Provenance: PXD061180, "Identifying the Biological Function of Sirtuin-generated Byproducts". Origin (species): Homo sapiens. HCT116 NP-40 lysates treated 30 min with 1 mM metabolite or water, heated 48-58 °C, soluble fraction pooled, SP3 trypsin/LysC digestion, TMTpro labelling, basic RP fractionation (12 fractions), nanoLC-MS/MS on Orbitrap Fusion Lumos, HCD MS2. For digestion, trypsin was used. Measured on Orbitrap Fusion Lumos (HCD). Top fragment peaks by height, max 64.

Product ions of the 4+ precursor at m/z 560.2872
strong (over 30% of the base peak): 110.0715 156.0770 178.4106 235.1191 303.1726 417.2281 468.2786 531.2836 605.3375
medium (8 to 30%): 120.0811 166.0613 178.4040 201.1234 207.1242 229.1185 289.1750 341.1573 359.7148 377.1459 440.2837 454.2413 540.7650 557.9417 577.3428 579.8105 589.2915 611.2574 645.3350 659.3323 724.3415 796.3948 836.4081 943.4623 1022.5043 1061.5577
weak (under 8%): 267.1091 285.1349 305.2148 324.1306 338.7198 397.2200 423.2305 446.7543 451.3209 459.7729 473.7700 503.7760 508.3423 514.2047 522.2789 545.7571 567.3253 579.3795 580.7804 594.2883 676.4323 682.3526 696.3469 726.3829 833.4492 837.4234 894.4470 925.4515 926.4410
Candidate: (tmtpro)-YHIDLDPHFNDILGQH, very high
PTMs: a TMTpro tag on the N-terminus; Precursor mass error: +0.3 ppm; Intensity explained: 81%; Cleavages seen: 14 of 15; Source protein: Casein kinase II subunit alpha' (CSNK2A2, P19784); Residues: 262-277; Organism: Homo sapiens; Measured neutral mass: 2237.120 Da; Termini: one end was not made by the enzyme
Explained peaks: 156.0770 = y1 | 341.1573 = y3 | 454.2413 = y4 | 567.3253 = y5 | 682.3526 = y6 | 796.3948 = y7 | 943.4623 = y8 | 540.7650 = y9²⁺ | 589.2915 = y10²⁺ | 468.2786 = b1 | 605.3375 = b2 | 303.1726 = b2²⁺ | 359.7148 = b3²⁺ | 833.4492 = b4 | 417.2281 = b4²⁺ | 473.7700 = b5²⁺ | 1061.5577 = b6 | 531.2836 = b6²⁺ | 579.8105 = b7²⁺ | 836.4081 = b11²⁺ | 557.9417 = b11³⁺ | 267.1091 = y2-NH3 | 324.1306 = y3-NH3 | 925.4515 = y8-H2O | 926.4410 = y8-NH3 | 580.7804 = y10-NH3²⁺ | 522.2789 = b6-H2O²⁺ | 440.2837 = a1 | 577.3428 = a2 | 201.1234 = internal ID-CO | 207.1242 = internal PH-CO | 229.1185 = internal ID | 235.1191 = internal PH | 285.1349 = internal HF | 377.1459 = internal FND | 514.2047 = internal HFND | 611.2574 = internal PHFND | 724.3415 = internal PHFNDI | 110.0715 = imm. H | 120.0811 = imm. F | 305.2148 = cleaved tag